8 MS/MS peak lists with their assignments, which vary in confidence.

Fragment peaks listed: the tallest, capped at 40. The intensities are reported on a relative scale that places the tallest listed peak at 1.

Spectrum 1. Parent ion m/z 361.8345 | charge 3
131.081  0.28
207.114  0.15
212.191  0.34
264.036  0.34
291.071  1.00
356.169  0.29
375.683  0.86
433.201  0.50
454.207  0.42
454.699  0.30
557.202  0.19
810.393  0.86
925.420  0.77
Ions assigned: 925.420: y7+; 454.207: y7-H2O++; 454.699: y7-NH3++; 131.081: a2+
Likeliest peptide: SAYQAMQER (0.60) or none of these (0.40)
Neutral mass: 1082.482 Da

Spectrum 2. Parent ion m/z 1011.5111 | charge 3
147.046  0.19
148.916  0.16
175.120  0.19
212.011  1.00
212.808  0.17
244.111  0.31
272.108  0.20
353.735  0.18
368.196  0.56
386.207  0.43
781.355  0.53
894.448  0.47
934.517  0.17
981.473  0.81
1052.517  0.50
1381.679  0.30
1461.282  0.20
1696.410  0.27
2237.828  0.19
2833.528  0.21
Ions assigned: 175.120: y1+ +R; 781.355: y6+; 894.448: y7+ +L; 981.473: y8+ +S; 1052.517: y9+ +A; 1381.679: y12+ +SEL; 386.207: b5+; 368.196: b5-H2O+; 244.111: internal-PC[+71.0371]-CO; 272.108: internal-PC[+71.0371]
Likeliest peptide: SVAGAVVDPLLPC[+71.0371]MQVSELASLNNNTYR (0.90)
Neutral mass: 3031.511 Da

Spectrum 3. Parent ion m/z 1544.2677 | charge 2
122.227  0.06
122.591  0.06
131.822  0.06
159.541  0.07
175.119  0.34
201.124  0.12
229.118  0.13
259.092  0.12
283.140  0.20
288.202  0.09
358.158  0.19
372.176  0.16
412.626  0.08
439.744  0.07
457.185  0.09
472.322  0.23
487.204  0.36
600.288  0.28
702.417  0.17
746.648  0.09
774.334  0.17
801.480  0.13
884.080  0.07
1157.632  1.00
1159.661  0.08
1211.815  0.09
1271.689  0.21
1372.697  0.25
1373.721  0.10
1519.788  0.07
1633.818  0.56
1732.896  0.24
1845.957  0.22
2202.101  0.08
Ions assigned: 175.119: y1+ +R; 288.202: y2+ +L; 472.322: y4+ +AL; 702.417: y6+ +TE; 801.480: y7+ +V; 1157.632: y11+; 1271.689: y12+ +N; 1519.788: y14+ +FT; 1633.818: y15+ +N; 1732.896: y16+ +V; 1845.957: y17+ +L; 229.118: b2+ +DI; 358.158: b3+ +E; 487.204: b4+ +E; 600.288: b5+ +L; 774.334: b6+ +C[+71.0371]; 201.124: a2+; 259.092: internal-EE; 283.140: internal-PNA; 372.176: internal-IEE; 457.185: internal-C[+71.0371]PNA
Likeliest peptide: DIEELC[+71.0371]PNAWLVNFTNPAGMVTEALLR (0.90)
Neutral mass: 3086.521 Da

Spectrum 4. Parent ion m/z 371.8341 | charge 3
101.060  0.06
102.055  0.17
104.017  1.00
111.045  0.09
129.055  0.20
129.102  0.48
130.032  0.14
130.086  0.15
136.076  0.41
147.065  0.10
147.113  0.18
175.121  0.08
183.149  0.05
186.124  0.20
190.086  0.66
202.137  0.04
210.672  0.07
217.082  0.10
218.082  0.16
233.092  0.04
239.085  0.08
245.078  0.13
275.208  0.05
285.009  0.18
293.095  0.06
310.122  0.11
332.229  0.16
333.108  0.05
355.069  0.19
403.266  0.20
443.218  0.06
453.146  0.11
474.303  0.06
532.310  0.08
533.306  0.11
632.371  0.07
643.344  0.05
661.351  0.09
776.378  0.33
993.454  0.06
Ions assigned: 147.113: y1+ +K; 275.208: y2+ +K; 332.229: y3+ +G; 403.266: y4+ +A; 202.137: y4++; 532.310: y5+ +E; 661.351: y6+ +E; 776.378: y7+ +D; 453.146: b3+ +C[+71.0371]YD; 129.102: y1-H2O+; 130.086: y1-NH3+; 643.344: y6-H2O+; 310.122: a2+; 102.055: imm(E); 136.076: imm(Y)
Likeliest peptide: C[+71.0371]YDEEAGKK (0.90)
Neutral mass: 1112.480 Da

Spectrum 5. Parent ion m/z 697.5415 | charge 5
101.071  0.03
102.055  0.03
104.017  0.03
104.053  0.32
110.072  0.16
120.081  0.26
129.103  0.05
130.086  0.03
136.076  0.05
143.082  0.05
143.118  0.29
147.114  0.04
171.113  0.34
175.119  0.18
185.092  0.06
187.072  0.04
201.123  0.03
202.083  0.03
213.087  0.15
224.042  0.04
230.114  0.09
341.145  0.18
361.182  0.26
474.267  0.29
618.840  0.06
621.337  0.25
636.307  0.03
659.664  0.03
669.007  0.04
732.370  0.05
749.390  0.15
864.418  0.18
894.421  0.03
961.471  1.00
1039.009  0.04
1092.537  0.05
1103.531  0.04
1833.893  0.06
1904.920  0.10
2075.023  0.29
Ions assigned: 175.119: y1+ +R; 361.182: y3+ +GE; 474.267: y4+ +L; 621.337: y5+ +F; 749.390: y6+ +Q; 864.418: y7+ +D; 961.471: y8+ +P; 171.113: b2+ +VA; 1092.537: b10+; 2075.023: b20+; 1103.531: b21++ +M; 732.370: y6-NH3+; 143.118: a2+; 143.082: internal-AA; 185.092: internal-PD-CO; 187.072: internal-DA; 213.087: internal-PD; 341.145: internal-PDQ; 101.071: imm(Q); 102.055: imm(E); 104.053: imm(M); 110.072: imm(H); 120.081: imm(F)
Likeliest peptide: VAAEEVENHLLAHPAVHDAAMVSMPDQFLGER (0.90)
Calculated monoisotopic mass: 3482.6711 Da | Neutral mass: 3482.671 Da | Stretches of unproven order: V1-A2, A3-L10, L11-A20, V22-M24, G30-E31

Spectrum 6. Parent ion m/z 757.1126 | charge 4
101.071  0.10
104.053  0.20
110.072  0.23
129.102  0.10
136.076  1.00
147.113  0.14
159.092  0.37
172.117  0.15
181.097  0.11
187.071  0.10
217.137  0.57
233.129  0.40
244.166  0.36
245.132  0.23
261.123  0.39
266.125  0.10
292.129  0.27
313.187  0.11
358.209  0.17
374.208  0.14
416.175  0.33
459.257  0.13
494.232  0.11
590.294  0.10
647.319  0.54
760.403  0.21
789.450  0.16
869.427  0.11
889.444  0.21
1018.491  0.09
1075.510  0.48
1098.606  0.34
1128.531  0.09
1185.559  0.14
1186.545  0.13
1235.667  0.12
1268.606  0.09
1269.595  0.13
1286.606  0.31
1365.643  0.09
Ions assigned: 147.113: y1+ +K; 244.166: y2+ +P; 358.209: y3+ +N; 459.257: y4+ +T; 590.294: y5+ +M; 647.319: y6+ +G; 760.403: y7+ +L; 889.444: y8+ +E; 1018.491: y9+ +E; 1075.510: y10+ +G; 1269.595: y22++; 245.132: b2+ +ML; 1128.531: b10+; 1185.559: b11+ +G; 1286.606: b12+ +T; 129.102: y1-H2O+; 1186.545: y11-NH3+; 1268.606: b12-H2O+; 1365.643: b13-H2O+; 217.137: a2+; 187.071: internal-GE; 233.129: internal-PY-CO; 261.123: internal-PY; 292.129: internal-YQ; 374.208: internal-PYI; 101.071: imm(Q); 104.053: imm(M); 110.072: imm(H); 136.076: imm(Y)
Likeliest peptide: MLATAIHMMQGTPYIYQGEELGMTNPK (0.99)
Calculated monoisotopic mass: 3024.4217 Da | Neutral mass: 3024.421 Da | Stretches of unproven order: M1-L2, A3-A5, I6-Q10, P13-Q17

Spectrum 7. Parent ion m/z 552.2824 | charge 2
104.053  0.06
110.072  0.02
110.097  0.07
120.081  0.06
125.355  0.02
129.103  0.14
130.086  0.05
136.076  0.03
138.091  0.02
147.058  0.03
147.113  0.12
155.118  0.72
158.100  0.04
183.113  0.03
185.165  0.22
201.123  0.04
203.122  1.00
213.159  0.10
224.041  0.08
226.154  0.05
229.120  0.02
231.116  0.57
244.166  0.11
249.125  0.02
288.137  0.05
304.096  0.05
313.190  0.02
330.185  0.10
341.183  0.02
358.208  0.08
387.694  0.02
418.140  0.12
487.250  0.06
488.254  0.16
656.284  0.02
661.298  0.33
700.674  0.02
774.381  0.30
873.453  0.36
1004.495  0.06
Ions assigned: 147.113: y1+ +K; 244.166: y2+ +P; 358.208: y3+ +N; 487.250: y4+ +E; 661.298: y5+ +C[+71.0371]; 774.381: y6+ +I; 387.694: y6++; 873.453: y7+ +V; 1004.495: y8+ +M; 231.116: b2+ +VM; 330.185: b3+ +V; 129.103: y1-H2O+; 130.086: y1-NH3+; 226.154: y2-H2O+; 341.183: y3-NH3+; 203.122: a2+; 185.165: internal-VI-CO; 213.159: internal-VI; 288.137: internal-IC[+71.0371]; 304.096: internal-C[+71.0371]E; 418.140: internal-C[+71.0371]EN; 104.053: imm(M)
Likeliest peptide: VMVIC[+71.0371]ENPK (0.90)
Neutral mass: 1102.550 Da

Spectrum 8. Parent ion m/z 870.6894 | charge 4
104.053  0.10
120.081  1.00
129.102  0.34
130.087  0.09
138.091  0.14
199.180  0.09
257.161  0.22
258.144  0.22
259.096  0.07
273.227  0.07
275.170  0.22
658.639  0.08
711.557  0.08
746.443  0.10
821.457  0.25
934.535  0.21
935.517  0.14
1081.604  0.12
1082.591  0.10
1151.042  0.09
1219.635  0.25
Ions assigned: 275.170: y2+ +QK; 138.091: y2++; 821.457: b7+; 934.535: b8+ +I; 1081.604: b9+ +F; 129.102: y1-H2O+; 130.087: y1-NH3+; 257.161: y2-H2O+; 258.144: y2-NH3+; 199.180: a2+; 104.053: imm(M); 120.081: imm(F)
Likeliest peptide: ILTEHLNIFVGLTDEAQHAEIMVEKEEDQK (0.60) or none of these (0.40)
Neutral mass: 3478.728 Da

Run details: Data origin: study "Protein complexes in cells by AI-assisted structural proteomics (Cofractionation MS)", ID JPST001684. The sample material stems from Bacillus subtilis subsp. subtilis str. 168. Digested with trypsin. Recorded on Q Exactive.